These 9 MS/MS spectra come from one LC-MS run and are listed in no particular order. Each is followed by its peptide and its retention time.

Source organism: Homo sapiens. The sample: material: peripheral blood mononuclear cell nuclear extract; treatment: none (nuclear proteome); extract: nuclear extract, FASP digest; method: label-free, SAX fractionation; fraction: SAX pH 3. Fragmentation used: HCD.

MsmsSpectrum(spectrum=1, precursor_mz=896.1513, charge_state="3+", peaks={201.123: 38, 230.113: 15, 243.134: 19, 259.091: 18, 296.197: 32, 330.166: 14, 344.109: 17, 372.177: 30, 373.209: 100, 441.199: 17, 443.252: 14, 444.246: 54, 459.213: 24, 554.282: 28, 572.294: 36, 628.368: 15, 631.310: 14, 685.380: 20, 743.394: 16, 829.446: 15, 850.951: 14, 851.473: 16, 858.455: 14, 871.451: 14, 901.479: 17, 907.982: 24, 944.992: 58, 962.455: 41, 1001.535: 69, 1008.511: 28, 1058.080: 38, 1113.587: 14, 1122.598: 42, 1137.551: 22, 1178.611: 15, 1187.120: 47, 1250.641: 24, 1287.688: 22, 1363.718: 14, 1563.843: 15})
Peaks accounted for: {"373.21": "y3+ +PEK", "444.25": "y4+ +A", "628.37": "y6+ +AI", "743.39": "y7+ +D", "871.45": "y8+ +Q", "1008.51": "y9+ +H", "1137.55": "y10+ +E", "1250.64": "y11+ +L", "1363.72": "y12+ +L", "1563.84": "y14+ +SL", "850.95": "y15++ +H", "901.48": "y16++ +T", "944.99": "y17++ +S", "1001.54": "y18++ +I", "1058.08": "y19++ +I", "1122.60": "y20++ +E", "1187.12": "y21++ +E", "829.45": "y22+++ +I", "858.46": "y23+++ +S", "201.12": "b2+ +IS", "443.25": "b4+ +IE", "572.29": "b5+ +E", "685.38": "b6+ +I", "1178.61": "y21-NH3++", "296.20": "b3-H2O+", "554.28": "b5-H2O+", "1113.59": "b20-NH3++", "243.13": "int(IE)", "259.09": "int(EE)", "330.17": "int(SIE)", "372.18": "int(IEE)"}
Peptide: ISIEEIISTHSLLLEHQDAIAPEK (near certain, 99%)
RT (min): 208.2

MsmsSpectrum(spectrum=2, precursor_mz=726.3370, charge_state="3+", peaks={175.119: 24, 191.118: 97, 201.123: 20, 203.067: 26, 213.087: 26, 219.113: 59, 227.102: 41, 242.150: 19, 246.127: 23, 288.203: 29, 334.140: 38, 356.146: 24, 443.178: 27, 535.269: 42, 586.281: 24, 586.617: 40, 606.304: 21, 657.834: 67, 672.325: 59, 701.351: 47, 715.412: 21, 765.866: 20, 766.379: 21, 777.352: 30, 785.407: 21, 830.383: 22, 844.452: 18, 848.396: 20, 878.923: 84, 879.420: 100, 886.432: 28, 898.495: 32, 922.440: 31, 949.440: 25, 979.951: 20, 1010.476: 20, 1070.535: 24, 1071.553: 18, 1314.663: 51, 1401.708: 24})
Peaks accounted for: {"175.12": "y1+ +R", "535.27": "y4+ +TMQ", "672.33": "y5+ +H", "785.41": "y6+ +L", "898.50": "y7+ +L", "1070.54": "y9+ +GD", "1314.66": "y11+ +PF", "657.83": "y11++", "1401.71": "y12+ +S", "701.35": "y12++", "765.87": "y13++ +E", "830.38": "y14++ +E", "878.92": "y15++ +P", "922.44": "y16++ +S", "979.95": "y17++ +D", "219.11": "b2+ +AF", "334.14": "b3+ +D", "191.12": "a2+", "203.07": "int(DS)", "227.10": "int(PE)", "356.15": "int(PEE)", "443.18": "int(SPEE)", "879.42": "y15++ M+1"}
Peptide: AFDSPEESPFGDLLHTMQR (near certain, 99%)
RT (min): 194.9

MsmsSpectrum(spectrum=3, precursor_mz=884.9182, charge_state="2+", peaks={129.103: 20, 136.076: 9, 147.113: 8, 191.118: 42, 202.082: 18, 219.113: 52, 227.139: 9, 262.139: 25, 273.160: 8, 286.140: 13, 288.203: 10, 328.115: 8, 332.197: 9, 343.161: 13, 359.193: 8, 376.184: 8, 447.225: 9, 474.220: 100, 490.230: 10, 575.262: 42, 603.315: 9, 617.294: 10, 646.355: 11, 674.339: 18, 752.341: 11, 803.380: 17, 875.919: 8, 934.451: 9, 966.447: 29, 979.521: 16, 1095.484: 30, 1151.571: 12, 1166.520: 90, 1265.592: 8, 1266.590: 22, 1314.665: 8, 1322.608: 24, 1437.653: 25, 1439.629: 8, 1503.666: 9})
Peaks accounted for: {"147.11": "y1+ +K", "262.14": "y2+ +D", "474.22": "y4+ +PD", "575.26": "y5+ +T", "1166.52": "y10+", "1265.59": "y11+ +V", "1322.61": "y12+ +G", "1437.65": "y13+ +D", "219.11": "b2+ +AF", "332.20": "b3+ +L", "447.23": "b4+ +D", "603.32": "b6+ +GV", "674.34": "b7+ +A", "803.38": "b8+ +E", "966.45": "b9+ +Y", "1095.48": "b10+ +E", "129.10": "y1-H2O+", "191.12": "a2+", "646.36": "a7+", "875.92": "prec-H2O++", "286.14": "int(LDG)", "328.12": "int(PDD)", "343.16": "int(DGVA)", "376.18": "int(FLD)", "136.08": "Y immonium"}
Peptide: AFLDGVAEYEVTPDDK (near certain, 99%)
RT (min): 133.7

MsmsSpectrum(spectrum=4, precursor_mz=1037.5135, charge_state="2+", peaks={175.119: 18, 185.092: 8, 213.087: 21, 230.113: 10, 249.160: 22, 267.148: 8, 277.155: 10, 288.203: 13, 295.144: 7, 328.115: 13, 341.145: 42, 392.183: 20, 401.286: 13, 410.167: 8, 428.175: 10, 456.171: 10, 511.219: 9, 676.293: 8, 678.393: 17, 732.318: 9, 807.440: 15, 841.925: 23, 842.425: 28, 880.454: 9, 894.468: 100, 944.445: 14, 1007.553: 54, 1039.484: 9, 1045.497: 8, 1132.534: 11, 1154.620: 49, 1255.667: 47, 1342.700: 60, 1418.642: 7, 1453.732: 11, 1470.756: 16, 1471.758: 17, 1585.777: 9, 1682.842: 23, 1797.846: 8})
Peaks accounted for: {"175.12": "y1+ +R", "288.20": "y2+ +I", "401.29": "y3+ +L", "678.39": "y5+ +NY", "807.44": "y6+ +E", "894.47": "y7+ +S", "1007.55": "y8+ +I", "1154.62": "y9+ +F", "1255.67": "y10+ +T", "1342.70": "y11+ +S", "1470.76": "y12+ +Q", "1585.78": "y13+ +D", "1682.84": "y14+ +P", "841.93": "y14++", "1797.85": "y15+ +D", "277.16": "b2+ +LY", "392.18": "b3+ +D", "732.32": "b6+ +PDQ", "1453.73": "y12-NH3+", "249.16": "a2+", "185.09": "int(DP-CO)", "213.09": "int(DP)", "328.12": "int(DPD)", "341.15": "int(PDQ)", "428.18": "int(PDQS)", "456.17": "int(DPDQ)", "676.29": "int(PDQSTF)", "842.43": "y14++ M+1", "1471.76": "y12+ M+1"}
Peptide: LYDPDQSTFISENYLIR (near certain, 99%)
RT (min): 174.0

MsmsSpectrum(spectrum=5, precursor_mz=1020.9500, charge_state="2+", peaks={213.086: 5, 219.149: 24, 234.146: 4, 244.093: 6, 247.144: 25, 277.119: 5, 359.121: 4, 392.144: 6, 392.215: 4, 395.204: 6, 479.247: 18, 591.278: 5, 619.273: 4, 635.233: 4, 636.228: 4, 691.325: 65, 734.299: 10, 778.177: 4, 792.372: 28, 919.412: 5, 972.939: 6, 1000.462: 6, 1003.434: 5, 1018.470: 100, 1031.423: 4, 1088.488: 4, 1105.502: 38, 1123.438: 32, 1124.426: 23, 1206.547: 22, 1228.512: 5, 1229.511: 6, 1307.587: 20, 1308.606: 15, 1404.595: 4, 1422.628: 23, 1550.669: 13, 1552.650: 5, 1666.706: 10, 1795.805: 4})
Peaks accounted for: {"234.15": "y2+ +SK", "392.22": "y4+ +SA", "479.25": "y5+ +S", "691.33": "y7+ +PD", "792.37": "y8+ +T", "1018.47": "y10+ +PE", "1105.50": "y11+ +S", "1206.55": "y12+ +T", "1307.59": "y13+ +T", "1422.63": "y14+ +D", "1550.67": "y16+ +GA", "247.14": "b2+ +VF", "619.27": "b6+", "734.30": "b7+ +D", "1000.46": "y10-H2O+", "1088.49": "y11-NH3+", "219.15": "a2+", "591.28": "a6+", "213.09": "int(PD)", "244.09": "int(DGA)", "277.12": "int(FE)", "359.12": "int(DGAD)", "392.14": "int(FED)"}
Peptide: VFEDGADTTSPETPDSSASK (near certain, 99%)
RT (min): 36.0

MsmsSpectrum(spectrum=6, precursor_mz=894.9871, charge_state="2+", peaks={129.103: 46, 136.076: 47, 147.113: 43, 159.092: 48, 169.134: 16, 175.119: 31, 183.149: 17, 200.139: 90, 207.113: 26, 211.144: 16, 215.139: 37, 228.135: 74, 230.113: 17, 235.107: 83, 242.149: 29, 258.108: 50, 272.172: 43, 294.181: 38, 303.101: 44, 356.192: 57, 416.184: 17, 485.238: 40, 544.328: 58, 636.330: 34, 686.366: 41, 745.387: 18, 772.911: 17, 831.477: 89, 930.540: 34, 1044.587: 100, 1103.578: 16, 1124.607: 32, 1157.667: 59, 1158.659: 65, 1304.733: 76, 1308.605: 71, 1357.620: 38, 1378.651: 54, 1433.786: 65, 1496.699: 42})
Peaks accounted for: {"147.11": "y1+ +K", "294.18": "y2+ +F", "544.33": "y4+ +HL", "831.48": "y7+ +TSV", "930.54": "y8+ +V", "1044.59": "y9+ +N", "1157.67": "y10+ +L", "1304.73": "y11+ +F", "1433.79": "y12+ +E", "228.14": "b2+ +NL", "356.19": "b3+ +Q", "485.24": "b4+ +E", "745.39": "b6+ +FL", "129.10": "y1-H2O+", "772.91": "y13-NH3++", "200.14": "a2+", "230.11": "int(QE-CO)", "242.15": "int(LQ)", "258.11": "int(QE)"}
Peptide: NLQEFLNVTSVHLFK (near certain, 99%)
RT (min): 209.2

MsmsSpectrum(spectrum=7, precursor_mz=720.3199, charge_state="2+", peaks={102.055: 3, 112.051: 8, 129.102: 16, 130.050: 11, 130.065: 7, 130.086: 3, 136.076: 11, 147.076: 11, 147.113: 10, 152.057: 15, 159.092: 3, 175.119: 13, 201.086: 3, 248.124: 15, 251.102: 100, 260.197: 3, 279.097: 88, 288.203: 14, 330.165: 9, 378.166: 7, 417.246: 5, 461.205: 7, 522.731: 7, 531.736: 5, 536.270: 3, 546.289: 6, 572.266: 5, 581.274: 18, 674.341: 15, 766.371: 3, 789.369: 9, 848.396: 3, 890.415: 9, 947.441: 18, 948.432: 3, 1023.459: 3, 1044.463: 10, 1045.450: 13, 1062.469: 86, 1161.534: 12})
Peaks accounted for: {"175.12": "y1+ +R", "288.20": "y2+ +I", "417.25": "y3+ +E", "546.29": "y4+ +E", "674.34": "y5+ +Q", "789.37": "y6+ +D", "890.42": "y7+ +T", "947.44": "y8+ +G", "1062.47": "y9+ +N(deam)", "531.74": "y9++", "1161.53": "y10+ +V", "581.27": "y10++", "279.10": "b2+ +DY", "378.17": "b3+ +V", "1044.46": "y9-H2O+", "1045.45": "y9-NH3+", "522.73": "y9-H2O++", "572.27": "y10-H2O++", "251.10": "a2+", "102.06": "E immonium", "136.08": "Y immonium"}
Peptide: DYVN(deam)GTDQEEIR (near certain, 99%)
RT (min): 36.8

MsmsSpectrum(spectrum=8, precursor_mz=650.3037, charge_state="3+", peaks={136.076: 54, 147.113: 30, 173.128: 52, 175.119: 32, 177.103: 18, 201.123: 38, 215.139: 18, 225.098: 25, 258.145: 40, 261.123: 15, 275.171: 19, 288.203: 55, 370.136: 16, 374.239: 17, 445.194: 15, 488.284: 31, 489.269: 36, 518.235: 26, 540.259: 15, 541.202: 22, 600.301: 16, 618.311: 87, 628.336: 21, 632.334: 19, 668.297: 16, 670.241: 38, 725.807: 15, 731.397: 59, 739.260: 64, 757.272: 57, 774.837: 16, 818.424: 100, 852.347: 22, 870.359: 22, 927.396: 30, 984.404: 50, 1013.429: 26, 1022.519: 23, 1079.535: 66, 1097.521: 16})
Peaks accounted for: {"147.11": "y1+ +K", "275.17": "y2+ +Q", "374.24": "y3+ +V", "489.27": "y4+ +D", "618.31": "y5+ +E", "731.40": "y6+ +I", "818.42": "y7+ +S", "1022.52": "y9+ +GF", "1079.54": "y10+ +G", "225.10": "b2+ +SH", "541.20": "b5+ +SDN", "670.24": "b6+ +E", "757.27": "b7+ +S", "870.36": "b8+ +L", "984.40": "b10+ +GG", "258.15": "y2-NH3+", "600.30": "y5-H2O+", "739.26": "b7-H2O+", "370.14": "b7-H2O++", "852.35": "b8-H2O+", "173.13": "int(SL-CO)", "201.12": "int(SL)", "445.19": "int(SIED)"}
Peptide: SHSDNESLGGFSIEDVQK (near certain, 99%)
RT (min): 88.5

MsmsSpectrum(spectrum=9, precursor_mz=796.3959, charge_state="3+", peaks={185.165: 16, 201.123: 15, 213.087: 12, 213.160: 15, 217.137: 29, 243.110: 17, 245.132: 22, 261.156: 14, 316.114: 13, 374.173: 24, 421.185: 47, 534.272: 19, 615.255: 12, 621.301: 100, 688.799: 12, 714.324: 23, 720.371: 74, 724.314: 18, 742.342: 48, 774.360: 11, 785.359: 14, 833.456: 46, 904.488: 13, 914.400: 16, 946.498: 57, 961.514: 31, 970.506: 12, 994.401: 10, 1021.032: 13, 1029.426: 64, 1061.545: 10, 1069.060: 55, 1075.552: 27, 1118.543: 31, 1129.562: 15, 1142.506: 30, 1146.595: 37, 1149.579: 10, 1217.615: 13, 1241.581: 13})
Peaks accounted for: {"261.16": "y2+ +NK", "421.19": "y3+ +C(cam)", "534.27": "y4+ +I", "621.30": "y5+ +S", "720.37": "y6+ +V", "833.46": "y7+ +L", "904.49": "y8+ +A", "961.51": "y9+ +G", "1075.55": "y10+ +N", "1146.60": "y11+ +A", "615.26": "b5+", "714.32": "b6+ +V", "785.36": "b7+ +A", "914.40": "b8+ +E", "1029.43": "b9+ +D", "1142.51": "b10+ +L", "1241.58": "b11+ +V", "1129.56": "y11-NH3+", "185.17": "int(LV-CO)", "201.12": "int(SI)", "213.16": "int(LV)", "243.11": "int(ANG)", "316.11": "int(AED)"}
Peptide: WGQDQVAEDLVANGALVSIC(cam)NK (near certain, 99%)
RT (min): 196.4